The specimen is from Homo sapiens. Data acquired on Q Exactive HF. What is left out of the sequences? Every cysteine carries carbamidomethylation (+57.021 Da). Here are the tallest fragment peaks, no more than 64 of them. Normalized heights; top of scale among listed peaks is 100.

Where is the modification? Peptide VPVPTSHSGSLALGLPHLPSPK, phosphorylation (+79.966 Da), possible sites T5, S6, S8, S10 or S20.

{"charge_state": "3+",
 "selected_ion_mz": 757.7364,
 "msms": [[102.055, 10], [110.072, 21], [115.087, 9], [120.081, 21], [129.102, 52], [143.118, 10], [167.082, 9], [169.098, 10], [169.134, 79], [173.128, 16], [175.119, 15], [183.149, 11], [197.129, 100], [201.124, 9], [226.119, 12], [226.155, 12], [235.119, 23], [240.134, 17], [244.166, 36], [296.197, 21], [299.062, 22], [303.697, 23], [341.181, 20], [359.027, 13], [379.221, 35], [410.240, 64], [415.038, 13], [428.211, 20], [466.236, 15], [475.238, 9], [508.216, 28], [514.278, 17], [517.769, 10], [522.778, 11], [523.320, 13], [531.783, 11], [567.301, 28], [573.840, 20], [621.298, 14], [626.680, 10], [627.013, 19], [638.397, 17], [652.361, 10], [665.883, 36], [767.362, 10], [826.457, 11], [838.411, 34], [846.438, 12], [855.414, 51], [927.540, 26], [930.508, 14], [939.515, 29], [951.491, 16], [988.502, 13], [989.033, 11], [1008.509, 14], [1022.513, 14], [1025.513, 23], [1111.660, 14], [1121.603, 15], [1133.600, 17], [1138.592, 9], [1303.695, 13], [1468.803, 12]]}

Evidence: y4 at 508.216, b12 2+ at 567.301 and y7 at 855.414. Fits S20. Does not fit S10. ion(s): y4 at 508.216, b12 2+ at 567.301 and y7 at 855.414 | fits: S20 | does not fit: S8. y4 at 508.216, b12 2+ at 567.301 and y7 at 855.414 can be explained by S20 but not by S6. Assigned site S20: VPVPTSHSGSLALGLPHLPS(ph)PK.

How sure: 99%
Annotated peaks: 244.17 is y2, 508.22 is y4, 621.30 is y5, 855.41 is y7, 428.21 is y7 2+, 1025.51 is y9, 1138.59 is y10, 988.50 is y19 2+, 197.13 is b2, 296.20 is b3, 475.24 is b10 2+, 531.78 is b11 2+, 1133.60 is b12, 567.30 is b12 2+, 1303.70 is b14, 652.36 is b14 2+, 129.10 is y1-H2O, 226.16 is y2-H2O, 410.24 is y4-H3PO4, 523.32 is y5-H3PO4, 379.22 is y7-H3PO4 2+, 927.54 is y9-H3PO4, 1111.66 is y11-H3PO4, 939.52 is y19-H3PO4 2+, 466.24 is b10-H2O 2+, 522.78 is b11-H2O 2+, 169.13 is a2, 173.13 is int. SL-CO, 201.12 is int. SL, 235.12 is int. PH, 110.07 is imm(H)